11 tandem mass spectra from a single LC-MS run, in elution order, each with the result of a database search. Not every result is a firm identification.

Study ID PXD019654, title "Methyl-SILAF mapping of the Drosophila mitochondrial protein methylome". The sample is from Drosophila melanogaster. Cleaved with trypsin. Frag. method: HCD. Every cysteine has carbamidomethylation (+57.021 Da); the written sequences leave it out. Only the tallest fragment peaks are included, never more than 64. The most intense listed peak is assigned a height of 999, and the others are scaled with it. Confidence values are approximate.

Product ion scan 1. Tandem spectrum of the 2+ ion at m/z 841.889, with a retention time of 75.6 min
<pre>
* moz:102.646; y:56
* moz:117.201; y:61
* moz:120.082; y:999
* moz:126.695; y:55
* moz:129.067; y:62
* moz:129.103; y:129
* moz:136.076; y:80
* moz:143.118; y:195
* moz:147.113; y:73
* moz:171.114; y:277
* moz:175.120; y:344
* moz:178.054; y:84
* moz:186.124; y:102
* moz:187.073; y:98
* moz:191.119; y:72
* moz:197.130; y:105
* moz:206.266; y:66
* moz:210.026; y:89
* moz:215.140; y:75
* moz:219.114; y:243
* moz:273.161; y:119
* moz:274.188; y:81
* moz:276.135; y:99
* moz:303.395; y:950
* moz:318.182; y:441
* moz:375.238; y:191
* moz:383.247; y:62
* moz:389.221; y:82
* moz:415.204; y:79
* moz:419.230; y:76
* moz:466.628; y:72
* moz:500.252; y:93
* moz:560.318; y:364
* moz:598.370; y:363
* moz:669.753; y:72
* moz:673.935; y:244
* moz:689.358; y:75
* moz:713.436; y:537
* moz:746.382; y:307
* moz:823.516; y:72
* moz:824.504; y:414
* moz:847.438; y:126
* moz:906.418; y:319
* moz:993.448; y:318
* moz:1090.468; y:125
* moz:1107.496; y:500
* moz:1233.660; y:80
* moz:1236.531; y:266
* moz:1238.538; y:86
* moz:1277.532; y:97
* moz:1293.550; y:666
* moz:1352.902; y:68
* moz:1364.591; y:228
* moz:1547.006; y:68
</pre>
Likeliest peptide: GIFAGENSCGEGQTVR with an M+1 precursor
Est. probability: 99%
Ion assignments: 120.082 Imm-F | 129.067 internal AG | 143.118 a2 | 171.114 b2 | 175.120 y1 | 187.073 internal GE | 191.119 internal FA-CO | 219.114 internal FA | 274.188 y2 | 276.135 internal FAG | 318.182 b3 | 375.238 y3 | 389.221 b4 | 560.318 y5 | 689.358 y6 | 746.382 y7 | 906.418 y8 | 993.448 y9 | 1090.468 y10-NH3 | 1107.496 y10 | 1236.531 y11 | 1293.550 y12 | 1364.591 y13

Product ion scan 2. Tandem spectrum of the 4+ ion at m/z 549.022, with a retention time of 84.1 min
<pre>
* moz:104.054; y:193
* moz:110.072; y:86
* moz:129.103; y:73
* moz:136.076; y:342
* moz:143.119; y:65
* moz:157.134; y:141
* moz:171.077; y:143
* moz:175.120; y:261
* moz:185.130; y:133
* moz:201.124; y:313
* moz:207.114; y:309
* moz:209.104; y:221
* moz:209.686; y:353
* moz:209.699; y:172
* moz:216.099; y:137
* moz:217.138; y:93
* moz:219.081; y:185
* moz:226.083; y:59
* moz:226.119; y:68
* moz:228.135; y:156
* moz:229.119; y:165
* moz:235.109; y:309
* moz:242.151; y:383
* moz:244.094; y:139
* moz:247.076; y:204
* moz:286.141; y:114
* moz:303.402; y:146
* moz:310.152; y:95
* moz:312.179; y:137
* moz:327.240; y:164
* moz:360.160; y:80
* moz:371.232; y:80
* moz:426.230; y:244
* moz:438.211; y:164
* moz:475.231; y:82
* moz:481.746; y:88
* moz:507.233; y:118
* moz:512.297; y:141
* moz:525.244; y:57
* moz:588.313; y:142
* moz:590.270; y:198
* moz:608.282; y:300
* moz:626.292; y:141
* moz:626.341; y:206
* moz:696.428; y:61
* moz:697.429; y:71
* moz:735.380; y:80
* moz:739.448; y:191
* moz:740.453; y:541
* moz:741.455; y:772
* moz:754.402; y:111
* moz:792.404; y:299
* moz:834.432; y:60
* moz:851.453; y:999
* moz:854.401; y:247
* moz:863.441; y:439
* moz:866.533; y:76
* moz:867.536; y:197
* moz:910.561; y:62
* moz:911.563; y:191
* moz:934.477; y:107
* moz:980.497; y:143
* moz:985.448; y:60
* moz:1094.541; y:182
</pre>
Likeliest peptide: AHTQSTIDMLNEPQNSLHR with an M+1 precursor
Est. probability: 99%
Ion assignments: 104.054 Imm-M | 110.072 Imm-H | 175.120 y1 | 209.104 b2 | 310.152 b3 | 312.179 y2 | 360.160 internal IDM | 426.230 y7²⁺ | 438.211 b4 | 481.746 y8-H2O²⁺ | 507.233 b5-H2O | 512.297 y4 | 525.244 b5 | 608.282 b6-H2O | 626.292 b6 | 626.341 y5 | 754.402 y6 | 834.432 y7-NH3 | 851.453 y7 | 854.401 b8 | 980.497 y8 | 985.448 b9 | 1094.541 y9

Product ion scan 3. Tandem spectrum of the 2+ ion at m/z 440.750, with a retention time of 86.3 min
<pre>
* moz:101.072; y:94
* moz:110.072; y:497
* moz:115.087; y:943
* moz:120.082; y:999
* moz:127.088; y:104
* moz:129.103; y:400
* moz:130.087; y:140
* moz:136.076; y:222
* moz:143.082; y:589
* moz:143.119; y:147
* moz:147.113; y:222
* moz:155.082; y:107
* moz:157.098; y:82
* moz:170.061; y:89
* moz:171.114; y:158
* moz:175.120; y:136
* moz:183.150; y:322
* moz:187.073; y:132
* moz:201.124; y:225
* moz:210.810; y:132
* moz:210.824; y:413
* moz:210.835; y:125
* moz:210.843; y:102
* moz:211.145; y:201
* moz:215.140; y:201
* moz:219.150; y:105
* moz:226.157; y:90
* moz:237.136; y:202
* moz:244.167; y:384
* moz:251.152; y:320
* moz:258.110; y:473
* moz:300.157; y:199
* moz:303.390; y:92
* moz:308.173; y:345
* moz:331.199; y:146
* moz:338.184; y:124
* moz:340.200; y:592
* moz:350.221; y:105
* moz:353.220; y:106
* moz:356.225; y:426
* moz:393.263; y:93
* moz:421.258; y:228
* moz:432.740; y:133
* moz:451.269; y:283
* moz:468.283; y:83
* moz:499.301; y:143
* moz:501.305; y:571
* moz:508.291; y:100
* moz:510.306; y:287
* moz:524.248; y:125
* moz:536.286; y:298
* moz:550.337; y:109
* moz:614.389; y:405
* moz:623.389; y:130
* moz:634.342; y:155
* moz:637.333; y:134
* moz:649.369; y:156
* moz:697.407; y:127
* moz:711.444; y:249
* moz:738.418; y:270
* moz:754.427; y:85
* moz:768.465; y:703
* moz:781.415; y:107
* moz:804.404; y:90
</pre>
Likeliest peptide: AADLAVHLA
Est. probability: 95%
Ion assignments: 110.072 Imm-H | 115.087 a2 | 143.082 b2 | 258.110 b3 | 300.157 internal ADL | 308.173 internal AVH | 340.200 y3 | 350.221 internal VHL | 421.258 y4-H2O | 510.306 y5 | 623.389 y6 | 738.418 y7

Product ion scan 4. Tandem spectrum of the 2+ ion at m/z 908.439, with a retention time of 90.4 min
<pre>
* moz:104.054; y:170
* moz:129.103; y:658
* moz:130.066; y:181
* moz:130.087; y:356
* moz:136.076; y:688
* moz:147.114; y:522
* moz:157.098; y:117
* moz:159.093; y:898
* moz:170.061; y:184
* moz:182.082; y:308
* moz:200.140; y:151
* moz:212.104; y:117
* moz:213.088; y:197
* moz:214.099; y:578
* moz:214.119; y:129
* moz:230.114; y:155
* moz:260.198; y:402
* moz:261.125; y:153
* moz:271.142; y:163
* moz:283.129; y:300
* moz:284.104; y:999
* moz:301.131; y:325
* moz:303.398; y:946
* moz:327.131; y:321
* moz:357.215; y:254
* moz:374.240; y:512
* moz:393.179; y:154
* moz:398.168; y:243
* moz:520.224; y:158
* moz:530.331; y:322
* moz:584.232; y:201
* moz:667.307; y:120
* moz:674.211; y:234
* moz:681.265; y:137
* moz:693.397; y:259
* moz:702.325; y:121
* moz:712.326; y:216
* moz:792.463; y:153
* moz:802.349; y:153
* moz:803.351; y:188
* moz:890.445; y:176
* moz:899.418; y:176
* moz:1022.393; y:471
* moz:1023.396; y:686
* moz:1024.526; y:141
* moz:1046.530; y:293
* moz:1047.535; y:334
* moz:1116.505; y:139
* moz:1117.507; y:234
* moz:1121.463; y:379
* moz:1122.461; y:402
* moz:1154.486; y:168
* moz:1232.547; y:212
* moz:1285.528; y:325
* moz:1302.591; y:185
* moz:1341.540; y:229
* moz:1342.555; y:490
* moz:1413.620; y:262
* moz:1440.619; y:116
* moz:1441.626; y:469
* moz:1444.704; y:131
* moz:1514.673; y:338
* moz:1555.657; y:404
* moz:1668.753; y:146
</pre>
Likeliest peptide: MPERDYDDVYGVNLK with an M+2 precursor
Est. probability: 90%
Ion assignments: 104.054 Imm-M | 129.103 y1-H2O | 130.087 y1-NH3 | 136.076 Imm-Y | 147.114 y1 | 260.198 y2 | 271.142 internal GVN | 357.215 y3-NH3 | 374.240 y3 | 530.331 y5 | 693.397 y6 | 792.463 y7 | 1022.393 b8 | 1023.396 b8 M+1 | 1121.463 b9 | 1122.461 b9 M+1 | 1341.540 b11 | 1342.555 b11 M+1 | 1440.619 b12 | 1441.626 b12 M+1

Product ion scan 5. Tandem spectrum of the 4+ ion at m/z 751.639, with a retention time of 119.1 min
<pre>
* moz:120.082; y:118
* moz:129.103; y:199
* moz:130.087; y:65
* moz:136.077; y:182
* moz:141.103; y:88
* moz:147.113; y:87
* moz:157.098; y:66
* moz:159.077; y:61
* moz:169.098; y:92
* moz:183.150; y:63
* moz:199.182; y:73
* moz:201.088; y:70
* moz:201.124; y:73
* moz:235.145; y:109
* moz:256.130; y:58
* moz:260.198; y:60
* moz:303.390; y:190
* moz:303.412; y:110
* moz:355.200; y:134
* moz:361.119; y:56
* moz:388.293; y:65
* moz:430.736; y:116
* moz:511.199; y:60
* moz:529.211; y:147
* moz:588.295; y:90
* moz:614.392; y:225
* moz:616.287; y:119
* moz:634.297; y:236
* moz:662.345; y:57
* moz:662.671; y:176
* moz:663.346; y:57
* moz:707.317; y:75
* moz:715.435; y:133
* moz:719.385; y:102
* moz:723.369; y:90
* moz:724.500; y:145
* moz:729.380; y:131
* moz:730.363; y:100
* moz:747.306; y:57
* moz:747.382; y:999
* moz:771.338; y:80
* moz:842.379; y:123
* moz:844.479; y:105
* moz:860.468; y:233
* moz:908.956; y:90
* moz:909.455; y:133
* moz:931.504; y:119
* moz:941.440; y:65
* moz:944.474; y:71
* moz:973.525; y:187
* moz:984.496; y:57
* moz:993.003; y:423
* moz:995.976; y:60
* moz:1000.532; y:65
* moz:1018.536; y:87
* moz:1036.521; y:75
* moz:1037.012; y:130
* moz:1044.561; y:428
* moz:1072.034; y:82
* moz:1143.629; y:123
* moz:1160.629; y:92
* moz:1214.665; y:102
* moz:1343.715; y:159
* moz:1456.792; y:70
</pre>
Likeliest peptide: EHNGPVLIASPAGGMDIEAVAEETPEKIK with an M+1 precursor
Est. probability: 99%
Ion assignments: 129.103 y1-H2O | 130.087 y1-NH3 | 141.103 internal PA-CO | 147.113 y1 | 159.077 internal AS | 169.098 internal PA | 201.088 internal EA | 256.130 internal ASP | 260.198 y2 | 355.200 internal PEK | 361.119 internal GGMD | 388.293 y3 | 430.736 b8²⁺ | 529.211 internal PAGGMD | 614.392 y5 | 616.287 b6-H2O | 634.297 b6 | 715.435 y6 | 719.385 a7 | 747.382 b7 | 844.479 y7 | 860.468 b8 | 908.956 y17²⁺ | 909.455 y17²⁺ M+1 | 931.504 b9 | 944.474 y18²⁺ | 973.525 y8 | 984.496 y19-NH3²⁺ | 993.003 y19²⁺ | 1000.532 b10-H2O | 1018.536 b10 | 1036.521 y20²⁺ | 1044.561 y9 | 1072.034 y21²⁺ | 1143.629 y10 | 1214.665 y11 | 1343.715 y12 | 1456.792 y13

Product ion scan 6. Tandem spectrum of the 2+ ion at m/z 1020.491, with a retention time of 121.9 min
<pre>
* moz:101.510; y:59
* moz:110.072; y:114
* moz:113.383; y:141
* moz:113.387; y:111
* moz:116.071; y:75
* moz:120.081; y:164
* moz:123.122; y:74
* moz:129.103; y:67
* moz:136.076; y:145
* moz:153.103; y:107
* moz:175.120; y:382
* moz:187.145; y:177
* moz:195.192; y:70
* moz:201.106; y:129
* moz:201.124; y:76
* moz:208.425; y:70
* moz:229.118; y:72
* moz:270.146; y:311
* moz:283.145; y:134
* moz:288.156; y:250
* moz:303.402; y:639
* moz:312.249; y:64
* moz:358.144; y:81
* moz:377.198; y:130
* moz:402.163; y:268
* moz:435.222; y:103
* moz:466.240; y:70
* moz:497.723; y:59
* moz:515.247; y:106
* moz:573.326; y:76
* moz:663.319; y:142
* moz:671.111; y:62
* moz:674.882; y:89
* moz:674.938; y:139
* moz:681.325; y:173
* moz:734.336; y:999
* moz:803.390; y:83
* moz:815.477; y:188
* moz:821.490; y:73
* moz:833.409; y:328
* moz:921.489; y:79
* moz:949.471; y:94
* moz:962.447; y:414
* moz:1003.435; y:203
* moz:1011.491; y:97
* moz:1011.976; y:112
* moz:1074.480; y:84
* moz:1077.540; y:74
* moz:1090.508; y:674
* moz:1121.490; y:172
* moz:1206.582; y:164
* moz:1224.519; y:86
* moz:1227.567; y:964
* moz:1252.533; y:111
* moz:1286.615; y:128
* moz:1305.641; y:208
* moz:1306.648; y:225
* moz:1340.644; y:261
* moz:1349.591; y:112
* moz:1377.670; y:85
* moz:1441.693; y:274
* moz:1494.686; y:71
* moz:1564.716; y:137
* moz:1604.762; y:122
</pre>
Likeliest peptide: SSLFYTLHQEVPMEMAR with an M+1 precursor
Est. probability: 99%
Ion assignments: 110.072 Imm-H | 120.081 Imm-F | 136.076 Imm-Y | 175.120 y1 | 201.124 internal SL | 229.118 internal EV | 270.146 b3-H2O | 288.156 b3 | 358.144 internal PME | 377.198 y3 | 435.222 b4 | 466.240 b8-H2O²⁺ | 681.325 b6-H2O | 734.336 y6 | 833.409 y7 | 921.489 a8 | 949.471 b8 | 962.447 y8 | 1011.491 prec-NH3²⁺ | 1077.540 b9 | 1090.508 y9 | 1206.582 b10 | 1227.567 y10 | 1305.641 b11 | 1306.648 b11 M+1 | 1340.644 y11 | 1441.693 y12 | 1604.762 y13

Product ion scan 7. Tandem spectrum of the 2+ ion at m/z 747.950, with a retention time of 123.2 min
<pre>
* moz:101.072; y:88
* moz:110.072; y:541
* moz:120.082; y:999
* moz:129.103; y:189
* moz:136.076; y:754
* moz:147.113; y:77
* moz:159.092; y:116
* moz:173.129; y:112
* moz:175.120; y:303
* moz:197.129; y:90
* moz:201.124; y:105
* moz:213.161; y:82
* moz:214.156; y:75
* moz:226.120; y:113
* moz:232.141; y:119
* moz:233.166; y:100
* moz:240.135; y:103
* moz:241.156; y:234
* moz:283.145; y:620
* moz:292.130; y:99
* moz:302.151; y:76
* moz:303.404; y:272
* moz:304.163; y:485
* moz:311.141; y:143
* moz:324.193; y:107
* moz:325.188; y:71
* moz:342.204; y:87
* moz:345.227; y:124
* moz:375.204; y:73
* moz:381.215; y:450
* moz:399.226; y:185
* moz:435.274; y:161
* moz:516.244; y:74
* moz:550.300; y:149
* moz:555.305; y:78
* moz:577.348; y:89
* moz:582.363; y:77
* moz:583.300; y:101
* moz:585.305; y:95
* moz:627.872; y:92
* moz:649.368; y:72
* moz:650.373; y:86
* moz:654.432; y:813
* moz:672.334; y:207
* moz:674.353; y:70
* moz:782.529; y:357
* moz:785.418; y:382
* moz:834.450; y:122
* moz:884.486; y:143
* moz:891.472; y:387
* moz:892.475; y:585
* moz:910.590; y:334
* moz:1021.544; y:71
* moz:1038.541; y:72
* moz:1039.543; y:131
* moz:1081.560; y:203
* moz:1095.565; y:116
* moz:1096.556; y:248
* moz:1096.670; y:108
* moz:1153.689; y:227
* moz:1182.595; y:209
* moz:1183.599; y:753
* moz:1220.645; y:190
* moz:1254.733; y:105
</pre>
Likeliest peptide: (+27.99)-LVTGWQKPIVIGR
Est. probability: 85%
Ion assignments: 101.072 Imm-Q | 159.092 Imm-W | 175.120 y1 | 213.161 a2 | 232.141 y2 | 241.156 b2 | 324.193 b3-H2O | 342.204 b3 | 345.227 y3 | 381.215 b4-H2O | 399.226 b4 | 577.348 y10²⁺ | 585.305 b5 | 627.872 y11²⁺ | 654.432 y6 | 782.529 y7 | 910.590 y8 | 1096.670 y9 | 1153.689 y10 | 1254.733 y11

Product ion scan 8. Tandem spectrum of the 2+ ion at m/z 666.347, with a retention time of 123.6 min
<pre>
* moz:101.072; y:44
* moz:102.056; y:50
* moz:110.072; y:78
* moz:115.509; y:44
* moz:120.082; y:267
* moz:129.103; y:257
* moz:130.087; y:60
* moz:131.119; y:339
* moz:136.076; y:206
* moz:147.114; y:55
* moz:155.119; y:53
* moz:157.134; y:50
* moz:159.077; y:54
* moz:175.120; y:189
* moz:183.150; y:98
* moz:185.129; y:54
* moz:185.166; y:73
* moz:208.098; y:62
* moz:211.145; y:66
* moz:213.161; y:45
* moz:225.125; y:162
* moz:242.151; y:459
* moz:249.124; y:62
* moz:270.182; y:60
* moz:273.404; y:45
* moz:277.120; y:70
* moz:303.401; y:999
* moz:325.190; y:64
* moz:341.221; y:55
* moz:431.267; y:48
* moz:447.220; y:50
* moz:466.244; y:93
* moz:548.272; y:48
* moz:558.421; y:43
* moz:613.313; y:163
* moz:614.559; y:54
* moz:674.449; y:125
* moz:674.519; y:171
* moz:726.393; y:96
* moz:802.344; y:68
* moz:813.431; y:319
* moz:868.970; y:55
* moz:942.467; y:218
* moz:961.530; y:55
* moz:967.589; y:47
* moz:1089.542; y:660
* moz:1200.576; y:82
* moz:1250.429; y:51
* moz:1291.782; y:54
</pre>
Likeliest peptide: LQFESIFYQR with an M+1 precursor
Est. probability: 99%
Ion assignments: 101.072 Imm-Q | 102.056 Imm-E | 120.082 Imm-F | 136.076 Imm-Y | 175.120 y1 | 225.125 b2-NH3 | 242.151 b2 | 249.124 internal FE-CO | 277.120 internal FE | 466.244 y3 | 613.313 y4 | 726.393 y5 | 813.431 y6 | 942.467 y7 | 1089.542 y8 | 1200.576 y9-NH3

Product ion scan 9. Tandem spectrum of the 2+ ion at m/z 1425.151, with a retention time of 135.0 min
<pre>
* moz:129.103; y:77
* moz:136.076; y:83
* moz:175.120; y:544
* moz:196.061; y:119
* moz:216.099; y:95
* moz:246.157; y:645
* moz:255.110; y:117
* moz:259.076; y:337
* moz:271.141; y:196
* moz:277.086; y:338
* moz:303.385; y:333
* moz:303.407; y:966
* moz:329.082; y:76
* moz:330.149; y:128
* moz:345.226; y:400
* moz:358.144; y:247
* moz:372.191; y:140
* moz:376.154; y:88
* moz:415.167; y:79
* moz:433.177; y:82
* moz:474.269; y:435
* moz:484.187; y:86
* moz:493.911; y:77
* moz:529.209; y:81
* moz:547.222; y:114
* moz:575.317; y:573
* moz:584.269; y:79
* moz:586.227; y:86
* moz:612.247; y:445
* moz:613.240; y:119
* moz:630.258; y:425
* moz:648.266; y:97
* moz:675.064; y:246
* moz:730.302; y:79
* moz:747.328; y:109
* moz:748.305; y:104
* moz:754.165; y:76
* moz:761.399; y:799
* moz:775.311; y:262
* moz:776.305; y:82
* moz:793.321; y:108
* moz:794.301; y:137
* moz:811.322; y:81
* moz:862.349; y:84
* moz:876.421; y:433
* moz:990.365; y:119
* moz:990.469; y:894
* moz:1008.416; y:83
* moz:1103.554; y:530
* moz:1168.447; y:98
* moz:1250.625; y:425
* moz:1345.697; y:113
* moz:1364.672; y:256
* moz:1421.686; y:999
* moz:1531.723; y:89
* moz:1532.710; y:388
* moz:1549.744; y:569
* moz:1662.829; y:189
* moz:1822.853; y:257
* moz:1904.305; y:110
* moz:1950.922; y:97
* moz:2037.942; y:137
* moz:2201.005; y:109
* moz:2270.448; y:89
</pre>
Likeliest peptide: EM(+15.99)VGNTYSQCIQGNFLNDWTEVAR with an M+1 precursor
Est. probability: 99%
Ion assignments: 136.076 Imm-Y | 175.120 y1 | 216.099 internal NT | 246.157 y2 | 259.076 b2-H2O | 271.141 internal VGN | 277.086 b2 | 345.226 y3 | 358.144 b3-H2O | 372.191 internal VGNT | 376.154 b3 | 415.167 b4-H2O | 433.177 b4 | 474.269 y4 | 529.209 b5-H2O | 547.222 b5 | 575.317 y5 | 584.269 b6-CH4SO | 630.258 b6-H2O | 648.266 b6 | 761.399 y6 | 793.321 b7-H2O | 794.301 b7-NH3 | 876.421 y7 | 990.469 y8 | 1008.416 b9-H2O | 1103.554 y9 | 1168.447 b10-H2O | 1250.625 y10 | 1364.672 y11 | 1421.686 y12 | 1531.723 y13-H2O | 1532.710 y13-NH3 | 1549.744 y13 | 1662.829 y14 | 1822.853 y15 | 1950.922 y16 | 2037.942 y17 | 2201.005 y18

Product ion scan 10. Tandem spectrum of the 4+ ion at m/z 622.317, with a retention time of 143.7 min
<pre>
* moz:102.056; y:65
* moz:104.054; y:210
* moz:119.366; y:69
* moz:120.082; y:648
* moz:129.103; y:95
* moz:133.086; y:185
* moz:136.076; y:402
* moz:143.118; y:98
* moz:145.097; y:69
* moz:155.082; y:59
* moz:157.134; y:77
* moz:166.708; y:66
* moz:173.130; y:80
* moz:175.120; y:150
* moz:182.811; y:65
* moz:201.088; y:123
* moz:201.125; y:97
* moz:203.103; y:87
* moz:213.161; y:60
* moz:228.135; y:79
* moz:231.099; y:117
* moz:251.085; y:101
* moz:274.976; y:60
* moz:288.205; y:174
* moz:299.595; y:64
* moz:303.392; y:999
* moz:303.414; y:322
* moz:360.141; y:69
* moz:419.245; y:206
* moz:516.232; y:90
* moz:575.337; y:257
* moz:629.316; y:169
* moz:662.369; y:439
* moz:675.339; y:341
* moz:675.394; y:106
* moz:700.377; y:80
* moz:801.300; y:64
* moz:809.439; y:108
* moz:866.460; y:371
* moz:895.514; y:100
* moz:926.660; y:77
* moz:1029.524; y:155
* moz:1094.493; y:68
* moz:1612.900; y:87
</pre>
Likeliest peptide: TEDIGIVTAEEALNYGFSGVMLR with an M+1 precursor
Est. probability: 98%
Ion assignments: 102.056 Imm-E | 104.054 Imm-M | 120.082 Imm-F | 136.076 Imm-Y | 173.130 internal VT-CO | 175.120 y1 | 201.088 internal AE | 201.125 internal VT | 203.103 a2 | 213.161 internal IV | 228.135 internal LN | 231.099 b2 | 288.205 y2 | 419.245 y3 | 516.232 b5 | 575.337 y5 | 629.316 b6 | 662.369 y6 | 809.439 y7 | 866.460 y8 | 1029.524 b10

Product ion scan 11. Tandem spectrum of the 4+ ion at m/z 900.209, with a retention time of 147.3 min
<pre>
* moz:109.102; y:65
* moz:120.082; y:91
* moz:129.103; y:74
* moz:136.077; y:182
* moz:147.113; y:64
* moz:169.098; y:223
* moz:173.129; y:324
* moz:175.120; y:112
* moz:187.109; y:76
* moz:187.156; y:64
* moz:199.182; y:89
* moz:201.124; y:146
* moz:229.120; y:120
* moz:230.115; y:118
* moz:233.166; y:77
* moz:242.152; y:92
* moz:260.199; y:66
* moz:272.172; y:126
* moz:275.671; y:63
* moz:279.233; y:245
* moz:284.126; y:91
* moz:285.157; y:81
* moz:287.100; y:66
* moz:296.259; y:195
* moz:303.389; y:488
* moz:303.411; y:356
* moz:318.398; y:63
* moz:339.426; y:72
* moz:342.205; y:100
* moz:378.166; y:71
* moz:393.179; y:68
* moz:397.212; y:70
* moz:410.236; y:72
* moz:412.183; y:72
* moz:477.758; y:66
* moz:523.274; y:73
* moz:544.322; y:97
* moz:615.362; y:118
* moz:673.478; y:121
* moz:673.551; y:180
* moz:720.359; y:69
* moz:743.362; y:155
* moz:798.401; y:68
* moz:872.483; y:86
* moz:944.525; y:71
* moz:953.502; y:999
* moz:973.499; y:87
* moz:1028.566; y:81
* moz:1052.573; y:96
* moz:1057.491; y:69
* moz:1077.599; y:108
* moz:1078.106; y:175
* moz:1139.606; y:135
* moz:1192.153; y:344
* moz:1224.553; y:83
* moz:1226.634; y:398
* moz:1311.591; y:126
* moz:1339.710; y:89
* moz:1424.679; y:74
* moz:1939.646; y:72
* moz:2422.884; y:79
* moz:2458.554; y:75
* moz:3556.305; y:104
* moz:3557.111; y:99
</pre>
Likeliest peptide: SIGNYIYDVDGNILLDVYTQISSVPLGYNHPR with an M+2 precursor
Est. probability: 80%
Ion assignments: 136.077 Imm-Y | 173.129 a2 | 175.120 y1 | 201.124 b2 | 272.172 y2 | 285.157 internal IGN | 287.100 internal DGN | 342.205 internal LLD | 378.166 internal YDV | 393.179 internal YTQ | 523.274 y4 | 743.362 y6 | 953.502 y8 | 973.499 y17²⁺ | 1052.573 y9 | 1139.606 y10 | 1226.634 y11 | 1311.591 b12 | 1339.710 y12 | 1424.679 b13